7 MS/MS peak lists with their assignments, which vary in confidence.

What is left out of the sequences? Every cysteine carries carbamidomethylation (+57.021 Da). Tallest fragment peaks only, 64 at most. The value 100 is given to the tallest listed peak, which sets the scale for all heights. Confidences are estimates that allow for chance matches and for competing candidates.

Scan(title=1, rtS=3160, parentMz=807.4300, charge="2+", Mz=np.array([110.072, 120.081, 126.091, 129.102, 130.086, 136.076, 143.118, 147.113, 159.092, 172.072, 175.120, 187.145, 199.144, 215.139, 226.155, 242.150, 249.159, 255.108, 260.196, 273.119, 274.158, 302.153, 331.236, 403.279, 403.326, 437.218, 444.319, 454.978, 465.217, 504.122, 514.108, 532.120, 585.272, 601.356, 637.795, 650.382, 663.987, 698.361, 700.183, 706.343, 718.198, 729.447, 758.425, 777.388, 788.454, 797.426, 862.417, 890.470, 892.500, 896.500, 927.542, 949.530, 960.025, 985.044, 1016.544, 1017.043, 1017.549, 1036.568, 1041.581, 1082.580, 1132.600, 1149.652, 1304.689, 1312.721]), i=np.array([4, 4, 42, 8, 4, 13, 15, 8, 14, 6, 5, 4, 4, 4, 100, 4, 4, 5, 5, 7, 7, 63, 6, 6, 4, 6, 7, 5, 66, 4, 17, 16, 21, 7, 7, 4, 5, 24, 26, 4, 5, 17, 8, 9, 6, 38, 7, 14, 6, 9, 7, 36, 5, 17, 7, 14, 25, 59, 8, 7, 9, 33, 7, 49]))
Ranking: {"K(ac)MYLSGYGVELAIK": 0.70, "(ac)-KMYLSGYGVELAIK": 0.20}
Positional isomers that this scan does not fully resolve.
Marked peaks (best match): [(465.217, "b3"), (302.153, "b2"), (1036.568, "y10"), (1312.721, "y12"), (126.091, "K(ac)-NH3 immonium"), (949.530, "y9"), (1149.652, "y11"), (729.447, "y7"), (143.118, "a1"), (136.076, "Y immonium"), (129.102, "y1-H2O"), (147.113, "y1"), (444.319, "y4"), (274.158, "a2"), (892.500, "y8"), (437.218, "a3"), (331.236, "y3"), (260.196, "y2"), (130.086, "y1-NH3")]

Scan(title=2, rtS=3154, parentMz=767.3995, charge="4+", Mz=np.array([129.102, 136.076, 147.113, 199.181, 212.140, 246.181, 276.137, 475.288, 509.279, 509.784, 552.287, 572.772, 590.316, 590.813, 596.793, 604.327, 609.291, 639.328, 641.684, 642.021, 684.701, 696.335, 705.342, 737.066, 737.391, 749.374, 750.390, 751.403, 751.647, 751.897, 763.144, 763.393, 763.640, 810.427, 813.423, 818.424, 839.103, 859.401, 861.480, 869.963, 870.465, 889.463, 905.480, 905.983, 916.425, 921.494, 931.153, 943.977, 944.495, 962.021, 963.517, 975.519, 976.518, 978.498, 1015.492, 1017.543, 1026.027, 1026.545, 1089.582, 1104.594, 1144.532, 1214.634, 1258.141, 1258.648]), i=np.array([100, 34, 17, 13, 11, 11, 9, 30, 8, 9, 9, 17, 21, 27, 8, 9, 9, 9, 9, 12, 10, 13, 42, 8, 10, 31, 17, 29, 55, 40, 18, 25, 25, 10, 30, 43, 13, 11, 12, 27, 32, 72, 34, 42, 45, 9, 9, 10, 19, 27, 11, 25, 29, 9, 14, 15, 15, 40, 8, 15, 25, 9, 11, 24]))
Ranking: {"KM(ox)YLSGYGVELAIKSTEYKALDDTQVK": 0.99}
Error: +1.9 ppm
Marked peaks: [(129.102, "y1-H2O"), (889.463, "y8"), (751.647, "precursor-CH4SO 4+ isotope"), (916.425, "b8"), (818.424, "y7"), (705.342, "y6"), (905.983, "y16 2+ isotope"), (751.897, "precursor-CH4SO 4+ 2nd isotope"), (1026.545, "y18 2+"), (136.076, "Y immonium"), (905.480, "y16 2+"), (870.465, "b16-H2O 2+"), (749.374, "y13 2+"), (813.423, "y14 2+"), (475.288, "y4"), (751.403, "precursor-CH4SO 4+"), (590.813, "y10 2+"), (962.021, "y17 2+"), (869.963, "y15 2+"), (763.640, "precursor-NH3 4+ 2nd isotope"), (763.393, "precursor-NH3 4+ isotope"), (1144.532, "b10"), (1258.648, "y23 2+ isotope"), (590.316, "y5"), (763.144, "precursor-NH3 4+"), (572.772, "b10 2+"), (147.113, "y1"), (750.390, "b20 3+"), (1104.594, "y20 2+"), (1015.492, "b9"), (839.103, "y23 3+"), (696.335, "b6"), (642.021, "y17 3+ isotope"), (246.181, "y2"), (859.401, "b7"), (212.140, "b2-CH4SO"), (1258.141, "y23 2+"), (943.977, "b17 2+"), (684.701, "y18 3+"), (552.287, "b4"), (1214.634, "y22 2+"), (931.153, "y25 3+"), (641.684, "y17 3+"), (509.784, "y9 2+ isotope"), (276.137, "b2"), (509.279, "y9 2+")]

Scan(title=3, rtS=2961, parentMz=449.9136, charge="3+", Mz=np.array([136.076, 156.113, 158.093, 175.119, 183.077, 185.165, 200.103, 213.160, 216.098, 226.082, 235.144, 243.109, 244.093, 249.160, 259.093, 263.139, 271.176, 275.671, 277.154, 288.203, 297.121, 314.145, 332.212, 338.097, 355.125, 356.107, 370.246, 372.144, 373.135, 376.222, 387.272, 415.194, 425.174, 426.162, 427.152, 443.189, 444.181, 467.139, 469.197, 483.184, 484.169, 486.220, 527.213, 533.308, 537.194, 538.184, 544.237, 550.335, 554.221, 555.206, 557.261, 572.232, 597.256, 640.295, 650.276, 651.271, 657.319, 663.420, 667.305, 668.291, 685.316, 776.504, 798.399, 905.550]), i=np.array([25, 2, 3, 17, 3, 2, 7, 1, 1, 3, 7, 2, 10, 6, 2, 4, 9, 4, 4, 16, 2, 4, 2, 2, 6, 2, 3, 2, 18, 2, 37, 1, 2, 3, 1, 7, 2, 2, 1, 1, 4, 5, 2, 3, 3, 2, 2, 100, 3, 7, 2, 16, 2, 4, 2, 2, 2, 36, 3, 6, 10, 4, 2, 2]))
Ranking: {"AQNEEILYVLR": 0.99}
Error: -0.3 ppm
Marked peaks: [(550.335, "y4"), (387.272, "y3"), (663.420, "y5"), (136.076, "Y immonium"), (373.135, "int(NEE)"), (175.119, "y1"), (572.232, "b5"), (288.203, "y2"), (244.093, "int(NE)"), (685.316, "b6"), (271.176, "y2-NH3"), (555.206, "b5-NH3"), (235.144, "int(YV-CO)"), (443.189, "b4"), (200.103, "b2"), (249.160, "int(LY-CO)"), (668.291, "b6-NH3"), (355.125, "int(NEE-H2O)"), (486.220, "int(NEEI)"), (263.139, "int(YV)"), (314.145, "b3"), (776.504, "y6"), (277.154, "int(LY)"), (275.671, "y4 2+"), (554.221, "b5-H2O"), (667.305, "b6-H2O"), (426.162, "b4-NH3"), (533.308, "y4-NH3"), (226.082, "int(NE-H2O)"), (183.077, "b2-NH3"), (370.246, "y3-NH3"), (158.093, "y1-NH3"), (657.319, "a6"), (376.222, "int(LYV)"), (425.174, "b4-H2O"), (905.550, "y7"), (243.109, "int(QN)"), (259.093, "int(EE)"), (798.399, "b7"), (185.165, "int(VL-CO)"), (544.237, "a5"), (332.212, "y5 2+"), (297.121, "b3-NH3"), (415.194, "a4"), (216.098, "int(NE-CO)"), (213.160, "int(VL)")]

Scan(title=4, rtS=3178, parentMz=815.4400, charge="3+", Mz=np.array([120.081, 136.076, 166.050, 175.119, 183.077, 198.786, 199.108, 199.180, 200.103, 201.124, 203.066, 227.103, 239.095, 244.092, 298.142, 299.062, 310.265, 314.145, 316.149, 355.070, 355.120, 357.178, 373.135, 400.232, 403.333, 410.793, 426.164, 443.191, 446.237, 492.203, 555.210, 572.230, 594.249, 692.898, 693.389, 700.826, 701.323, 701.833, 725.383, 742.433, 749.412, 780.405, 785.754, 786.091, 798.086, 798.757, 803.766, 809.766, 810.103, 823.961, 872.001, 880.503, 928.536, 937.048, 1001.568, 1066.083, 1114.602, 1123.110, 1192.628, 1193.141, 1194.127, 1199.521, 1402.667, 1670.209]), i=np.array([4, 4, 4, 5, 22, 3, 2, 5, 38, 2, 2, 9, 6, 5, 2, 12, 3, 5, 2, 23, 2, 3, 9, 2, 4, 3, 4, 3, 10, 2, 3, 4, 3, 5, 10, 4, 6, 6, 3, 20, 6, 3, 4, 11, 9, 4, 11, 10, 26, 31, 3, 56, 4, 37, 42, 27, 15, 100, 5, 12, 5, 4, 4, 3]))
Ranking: {"AQNEEILYVLRHYIQKPSSR": 0.99}
Error: +0.4 ppm
Marked peaks: [(1123.110, "y18 2+"), (880.503, "y14 2+"), (1001.568, "y16 2+"), (200.103, "b2"), (937.048, "y15 2+"), (823.961, "y13 2+"), (1066.083, "y17 2+"), (810.103, "precursor-NH3 3+ isotope"), (183.077, "b2-NH3"), (742.433, "y12 2+"), (1114.602, "y18-NH3 2+"), (446.237, "y4"), (809.766, "precursor-NH3 3+"), (373.135, "int(NEE)"), (244.092, "int(NE)"), (314.145, "b3"), (692.898, "y11 2+"), (175.119, "y1"), (928.536, "y15-NH3 2+"), (136.076, "Y immonium"), (572.230, "b5"), (426.164, "b4-NH3"), (443.191, "b4"), (555.210, "b5-NH3"), (872.001, "y14-NH3 2+"), (725.383, "b12-NH3 2+")]

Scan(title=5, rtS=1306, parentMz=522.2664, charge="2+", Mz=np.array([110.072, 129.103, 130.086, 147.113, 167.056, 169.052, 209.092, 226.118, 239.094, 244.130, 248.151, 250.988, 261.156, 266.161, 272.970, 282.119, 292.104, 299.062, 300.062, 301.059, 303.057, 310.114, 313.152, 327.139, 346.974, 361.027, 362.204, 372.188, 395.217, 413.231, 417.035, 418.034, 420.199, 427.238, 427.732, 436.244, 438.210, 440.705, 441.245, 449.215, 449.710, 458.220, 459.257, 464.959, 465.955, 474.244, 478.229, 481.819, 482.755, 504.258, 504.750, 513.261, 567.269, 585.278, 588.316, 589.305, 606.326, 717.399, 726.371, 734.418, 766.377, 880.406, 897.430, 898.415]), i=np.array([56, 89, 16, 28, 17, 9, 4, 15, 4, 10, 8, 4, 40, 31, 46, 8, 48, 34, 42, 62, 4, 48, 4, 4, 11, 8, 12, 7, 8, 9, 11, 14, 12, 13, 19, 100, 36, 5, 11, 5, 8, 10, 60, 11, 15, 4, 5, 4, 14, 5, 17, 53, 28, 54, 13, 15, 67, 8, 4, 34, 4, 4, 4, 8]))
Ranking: {"GDHKFPTNK": 0.99}
Error: -1.3 ppm
Marked peaks: [(436.244, "y7 2+"), (129.103, "y1-H2O"), (606.326, "y5"), (459.257, "y4"), (110.072, "H immonium"), (585.278, "b5"), (513.261, "precursor-H2O 2+"), (292.104, "b3-H2O"), (310.114, "b3"), (261.156, "y2"), (438.210, "b4"), (734.418, "y6"), (266.161, "int(HK)"), (147.113, "y1"), (567.269, "b5-H2O"), (427.732, "y7-NH3 2+"), (130.086, "y1-NH3"), (588.316, "y5-H2O"), (427.238, "y7-H2O 2+"), (420.199, "b4-H2O"), (362.204, "y3"), (441.245, "y4-H2O"), (244.130, "y2-NH3"), (413.231, "int(HKF)"), (282.119, "a3"), (717.399, "y6-NH3"), (440.705, "b8-NH3 2+"), (449.215, "b8 2+"), (313.152, "int(PTN)"), (897.430, "b8")]

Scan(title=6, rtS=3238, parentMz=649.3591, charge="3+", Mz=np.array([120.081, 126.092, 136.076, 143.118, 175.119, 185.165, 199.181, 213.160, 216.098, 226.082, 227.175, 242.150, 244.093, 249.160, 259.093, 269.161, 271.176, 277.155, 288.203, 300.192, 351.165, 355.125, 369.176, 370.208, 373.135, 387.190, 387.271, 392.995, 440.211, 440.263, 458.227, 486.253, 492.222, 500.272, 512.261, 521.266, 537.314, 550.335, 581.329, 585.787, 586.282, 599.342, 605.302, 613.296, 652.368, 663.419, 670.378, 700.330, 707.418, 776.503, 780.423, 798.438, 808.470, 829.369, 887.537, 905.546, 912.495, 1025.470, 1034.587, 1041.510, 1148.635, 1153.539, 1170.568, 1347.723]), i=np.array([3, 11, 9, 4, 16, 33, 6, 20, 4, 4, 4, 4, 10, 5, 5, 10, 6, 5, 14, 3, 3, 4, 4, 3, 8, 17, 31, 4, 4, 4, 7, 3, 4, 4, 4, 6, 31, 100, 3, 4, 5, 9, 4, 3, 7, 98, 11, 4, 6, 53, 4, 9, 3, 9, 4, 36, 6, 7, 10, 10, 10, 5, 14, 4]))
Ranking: {"(ac)-VLSEKAQNEEILYVLR": 0.95, "VLSEK(ac)AQNEEILYVLR": 0.05}
Positional isomers that this scan does not fully resolve.
Error: +1.8 ppm
Marked peaks (best match): [(550.335, "y4"), (663.419, "y5"), (776.503, "y6"), (905.546, "y7"), (185.165, "int(VL-CO)"), (387.271, "y3"), (213.160, "int(VL)"), (175.119, "y1"), (288.203, "y2"), (1170.568, "b10"), (670.378, "b6"), (1148.635, "y9"), (1034.587, "y8"), (244.093, "int(NE)"), (136.076, "Y immonium"), (599.342, "b5"), (798.438, "b7"), (373.135, "int(NEE)"), (652.368, "b6-H2O"), (521.266, "b9 2+"), (271.176, "y2-NH3"), (249.160, "int(LY-CO)"), (1153.539, "b10-NH3"), (259.093, "int(EE)"), (277.155, "int(LY)"), (226.082, "int(NE-H2O)"), (512.261, "b9-H2O 2+"), (1347.723, "y11"), (227.175, "a2"), (887.537, "y7-H2O"), (216.098, "int(NE-CO)"), (780.423, "b7-H2O"), (585.787, "b10 2+"), (355.125, "int(NEE-H2O)"), (581.329, "b5-H2O")]

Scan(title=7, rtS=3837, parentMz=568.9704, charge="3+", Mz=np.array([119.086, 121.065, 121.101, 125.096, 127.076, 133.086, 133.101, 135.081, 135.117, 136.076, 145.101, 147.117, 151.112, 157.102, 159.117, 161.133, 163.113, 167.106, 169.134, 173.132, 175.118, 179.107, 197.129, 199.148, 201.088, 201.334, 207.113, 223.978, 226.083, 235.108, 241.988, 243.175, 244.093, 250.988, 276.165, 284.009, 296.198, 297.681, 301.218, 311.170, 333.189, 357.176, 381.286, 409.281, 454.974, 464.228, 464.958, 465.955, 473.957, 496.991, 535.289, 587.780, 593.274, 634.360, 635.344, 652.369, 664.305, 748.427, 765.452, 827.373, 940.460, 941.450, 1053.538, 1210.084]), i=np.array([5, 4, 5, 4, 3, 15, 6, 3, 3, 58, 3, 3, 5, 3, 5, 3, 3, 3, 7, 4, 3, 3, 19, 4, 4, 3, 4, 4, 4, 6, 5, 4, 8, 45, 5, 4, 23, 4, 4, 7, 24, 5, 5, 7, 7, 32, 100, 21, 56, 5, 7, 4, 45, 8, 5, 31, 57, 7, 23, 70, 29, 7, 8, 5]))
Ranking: {"ENLPVVILYAEMGTR": 0.99}
Error: -1.3 ppm
Marked peaks: [(827.373, "y7"), (136.076, "Y immonium"), (664.305, "y6"), (593.274, "y5"), (464.228, "y4"), (652.369, "b6"), (940.460, "y8"), (333.189, "y3"), (296.198, "int(PVV)"), (765.452, "b7"), (197.129, "int(PV)"), (1053.538, "y9"), (244.093, "b2"), (634.360, "b6-H2O"), (169.134, "int(PV-CO)"), (535.289, "b5-H2O"), (748.427, "b7-NH3"), (409.281, "int(LPVV)"), (235.108, "int(YA)"), (276.165, "y2"), (635.344, "b6-NH3"), (357.176, "b3"), (207.113, "int(YA-CO)"), (201.088, "int(AE)"), (226.083, "b2-H2O"), (175.118, "y1")]

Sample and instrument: Origin (species): Homo sapiens. The digest was prepared with trypsin. Fragmentation method: HCD.